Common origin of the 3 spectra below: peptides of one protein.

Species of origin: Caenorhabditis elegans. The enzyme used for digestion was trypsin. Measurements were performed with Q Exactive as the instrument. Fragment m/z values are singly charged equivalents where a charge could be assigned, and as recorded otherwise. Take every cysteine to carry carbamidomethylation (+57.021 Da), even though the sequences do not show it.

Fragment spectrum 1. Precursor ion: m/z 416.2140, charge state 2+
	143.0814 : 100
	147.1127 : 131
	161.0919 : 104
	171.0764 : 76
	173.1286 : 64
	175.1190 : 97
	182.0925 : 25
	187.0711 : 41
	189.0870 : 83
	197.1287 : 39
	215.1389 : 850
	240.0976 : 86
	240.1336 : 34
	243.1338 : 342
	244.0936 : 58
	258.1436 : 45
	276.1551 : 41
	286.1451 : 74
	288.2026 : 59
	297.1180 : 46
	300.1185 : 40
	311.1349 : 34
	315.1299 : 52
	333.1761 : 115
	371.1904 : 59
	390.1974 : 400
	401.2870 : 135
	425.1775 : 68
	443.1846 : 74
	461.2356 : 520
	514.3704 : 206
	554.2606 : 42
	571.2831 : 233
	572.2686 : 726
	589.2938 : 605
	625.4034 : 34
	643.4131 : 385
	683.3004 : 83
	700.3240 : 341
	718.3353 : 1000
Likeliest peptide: IEQAGGEK
Match confidence: very high
Other possibilities: none found
Fragment matches:
	143.0814 : 100 "unassigned"
	147.1127 : 131 "y1"
	161.0919 : 104 "unassigned"
	171.0764 : 76 "unassigned"
	173.1286 : 64 "unassigned"
	175.1190 : 97 "unassigned"
	182.0925 : 25 "unassigned"
	187.0711 : 41 "int(GE)"
	189.0870 : 83 "unassigned"
	197.1287 : 39 "unassigned"
	215.1389 : 850 "a2"
	240.0976 : 86 "unassigned"
	240.1336 : 34 "unassigned"
	243.1338 : 342 "b2"
	244.0936 : 58 "int(GGE)"
	258.1436 : 45 "y2-H2O"
	276.1551 : 41 "y2"
	286.1451 : 74 "y6-H2O²⁺"
	288.2026 : 59 "unassigned"
	297.1180 : 46 "unassigned"
	300.1185 : 40 "unassigned"
	311.1349 : 34 "unassigned"
	315.1299 : 52 "int(AGGE)"
	333.1761 : 115 "y3"
	371.1904 : 59 "b3"
	390.1974 : 400 "y4"
	401.2870 : 135 "unassigned"
	425.1775 : 68 "unassigned"
	443.1846 : 74 "unassigned"
	461.2356 : 520 "y5"
	514.3704 : 206 "unassigned"
	554.2606 : 42 "unassigned"
	571.2831 : 233 "y6-H2O"
	572.2686 : 726 "y6-NH3"
	589.2938 : 605 "y6"
	625.4034 : 34 "unassigned"
	643.4131 : 385 "unassigned"
	683.3004 : 83 "unassigned"
	700.3240 : 341 "y7-H2O"
	718.3353 : 1000 "y7"

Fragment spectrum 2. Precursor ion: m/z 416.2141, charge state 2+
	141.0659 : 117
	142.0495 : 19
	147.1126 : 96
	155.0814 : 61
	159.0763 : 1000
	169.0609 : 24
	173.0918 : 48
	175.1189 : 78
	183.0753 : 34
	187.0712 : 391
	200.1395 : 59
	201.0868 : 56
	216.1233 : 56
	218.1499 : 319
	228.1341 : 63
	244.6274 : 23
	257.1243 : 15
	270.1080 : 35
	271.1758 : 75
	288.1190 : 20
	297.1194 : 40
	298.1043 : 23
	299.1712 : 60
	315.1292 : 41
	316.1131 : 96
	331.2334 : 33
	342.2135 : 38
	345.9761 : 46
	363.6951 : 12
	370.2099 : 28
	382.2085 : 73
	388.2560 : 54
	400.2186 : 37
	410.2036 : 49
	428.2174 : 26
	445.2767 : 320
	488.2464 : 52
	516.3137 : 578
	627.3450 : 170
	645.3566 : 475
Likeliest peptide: DAEAGGIAK
Match confidence: very high
Other possibilities: none found
Fragment matches:
	141.0659 : 117 "unassigned"
	142.0495 : 19 "unassigned"
	147.1126 : 96 "y1"
	155.0814 : 61 "unassigned"
	159.0763 : 1000 "a2"
	169.0609 : 24 "b2-H2O"
	173.0918 : 48 "int(AE-CO)"
	175.1189 : 78 "unassigned"
	183.0753 : 34 "int(AE-H2O)"
	187.0712 : 391 "b2"
	200.1395 : 59 "y2-H2O"
	201.0868 : 56 "int(AE)"
	216.1233 : 56 "unassigned"
	218.1499 : 319 "y2"
	228.1341 : 63 "int(GGI)"
	244.6274 : 23 "unassigned"
	257.1243 : 15 "unassigned"
	270.1080 : 35 "unassigned"
	271.1758 : 75 "unassigned"
	288.1190 : 20 "a3"
	297.1194 : 40 "unassigned"
	298.1043 : 23 "b3-H2O"
	299.1712 : 60 "int(AGGI)"
	315.1292 : 41 "int(EAGG)"
	316.1131 : 96 "b3"
	331.2334 : 33 "y3"
	342.2135 : 38 "unassigned"
	345.9761 : 46 "unassigned"
	363.6951 : 12 "unassigned"
	370.2099 : 28 "unassigned"
	382.2085 : 73 "unassigned"
	388.2560 : 54 "y4"
	400.2186 : 37 "unassigned"
	410.2036 : 49 "unassigned"
	428.2174 : 26 "unassigned"
	445.2767 : 320 "y5"
	488.2464 : 52 "unassigned"
	516.3137 : 578 "y6"
	627.3450 : 170 "y7-H2O"
	645.3566 : 475 "y7"

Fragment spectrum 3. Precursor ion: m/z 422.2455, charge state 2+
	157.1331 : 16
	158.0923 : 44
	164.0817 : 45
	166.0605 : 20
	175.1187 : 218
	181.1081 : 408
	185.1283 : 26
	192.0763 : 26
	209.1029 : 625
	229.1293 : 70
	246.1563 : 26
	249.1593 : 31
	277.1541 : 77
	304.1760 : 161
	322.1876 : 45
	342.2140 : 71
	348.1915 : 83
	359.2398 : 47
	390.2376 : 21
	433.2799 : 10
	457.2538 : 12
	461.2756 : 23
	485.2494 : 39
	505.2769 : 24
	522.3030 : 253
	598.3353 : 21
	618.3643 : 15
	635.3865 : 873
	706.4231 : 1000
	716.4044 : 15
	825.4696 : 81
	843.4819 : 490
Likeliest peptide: HALYLAR
Match confidence: very high
Other possibilities: none found
Fragment matches:
	157.1331 : 16 "int(AL-CO)"
	158.0923 : 44 "y1-NH3"
	164.0817 : 45 "unassigned"
	166.0605 : 20 "unassigned"
	175.1187 : 218 "y1"
	181.1081 : 408 "a2"
	185.1283 : 26 "int(AL)"
	192.0763 : 26 "unassigned"
	209.1029 : 625 "b2"
	229.1293 : 70 "y2-NH3"
	246.1563 : 26 "y2"
	249.1593 : 31 "int(LY-CO)"
	277.1541 : 77 "int(LY)"
	304.1760 : 161 "b3-H2O"
	322.1876 : 45 "b3"
	342.2140 : 71 "y3-NH3"
	348.1915 : 83 "int(ALY)"
	359.2398 : 47 "y3"
	390.2376 : 21 "int(LYL)"
	433.2799 : 10 "unassigned"
	457.2538 : 12 "a4"
	461.2756 : 23 "int(ALYL)"
	485.2494 : 39 "b4"
	505.2769 : 24 "y4-NH3"
	522.3030 : 253 "y4"
	598.3353 : 21 "b5"
	618.3643 : 15 "y5-NH3"
	635.3865 : 873 "y5"
	706.4231 : 1000 "y6"
	716.4044 : 15 "unassigned"
	825.4696 : 81 "unassigned"
	843.4819 : 490 "parent"

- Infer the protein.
  Probable methylcrotonoyl-CoA carboxylase beta chain, mitochondrial (mccc-2, P34385).

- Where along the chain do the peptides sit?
  IEQAGGEK (108-115), HALYLAR (327-333), DAEAGGIAK (457-465).

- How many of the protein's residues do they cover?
  In residues: 24 of 608, or 4%.